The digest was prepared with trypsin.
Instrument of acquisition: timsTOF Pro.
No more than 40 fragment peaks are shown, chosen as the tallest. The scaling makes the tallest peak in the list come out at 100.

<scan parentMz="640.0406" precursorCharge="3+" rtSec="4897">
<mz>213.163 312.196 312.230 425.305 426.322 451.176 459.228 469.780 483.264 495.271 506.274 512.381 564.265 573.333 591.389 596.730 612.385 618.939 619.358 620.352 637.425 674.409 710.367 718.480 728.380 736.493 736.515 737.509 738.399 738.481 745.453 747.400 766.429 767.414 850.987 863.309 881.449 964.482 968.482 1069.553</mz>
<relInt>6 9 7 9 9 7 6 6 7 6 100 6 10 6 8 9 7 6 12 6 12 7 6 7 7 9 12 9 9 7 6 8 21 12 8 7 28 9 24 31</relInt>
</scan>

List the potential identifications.
LVVLPLTITSDFIPSFR
Match confidence: almost certain, 99%
Alternatives: none in contention

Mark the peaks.
b2 at 213.163, b3 at 312.230, b4 at 425.305, y4 at 506.274, y5 at 619.358, b7-H2O at 718.480, b7 at 736.493, y13-H2O^2 at 738.399, y13^2 at 747.400, y6 at 766.429, y7 at 881.449, y8 at 968.482

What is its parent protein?
Complement C3 (C3, Q2UVX4), residues 512 to 528.